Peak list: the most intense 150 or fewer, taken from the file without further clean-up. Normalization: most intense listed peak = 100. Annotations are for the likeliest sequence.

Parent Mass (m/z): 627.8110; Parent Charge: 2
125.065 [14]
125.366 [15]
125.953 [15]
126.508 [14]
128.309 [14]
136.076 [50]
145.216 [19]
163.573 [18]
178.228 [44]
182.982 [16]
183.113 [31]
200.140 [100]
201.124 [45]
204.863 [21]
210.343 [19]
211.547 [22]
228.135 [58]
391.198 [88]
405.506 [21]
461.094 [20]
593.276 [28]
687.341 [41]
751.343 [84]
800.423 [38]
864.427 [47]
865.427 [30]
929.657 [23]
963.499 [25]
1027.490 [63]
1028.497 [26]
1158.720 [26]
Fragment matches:
m/z 200.140: a2
m/z 391.198: b3
m/z 751.343: y7
m/z 1027.490: y9
m/z 228.135: b2
m/z 136.076: imm(Y)
m/z 864.427: y8
m/z 201.124: internal IS
m/z 687.341: y7-CH4SO
m/z 800.423: y8-CH4SO
m/z 183.113: internal IS-H2O
m/z 865.427: y8 isotope
m/z 593.276: y5
m/z 1028.497: y9 isotope
m/z 963.499: y9-CH4SO
Match: NLYISAGQM(+15.99)NK, probability 90%
Chemical formula: C53H87N15O18S
Calculated monoisotopic mass: 1253.6074 Da
Matched intensity: 70%
Source protein: Dynein heavy chain, putative (PBANKA_0416100, A0A509AED0)
Protein's organism: Plasmodium berghei
Observed mass: 1253.607 Da
Order taken from the database: N1-L2, S5-A6, G7-K11

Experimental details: Organism of origin: Plasmodium berghei ANKA. Conditions of this sample: strain: ANKA. Proteins were digested with trypsin. What were the spectra measured on? Orbitrap Fusion Lumos.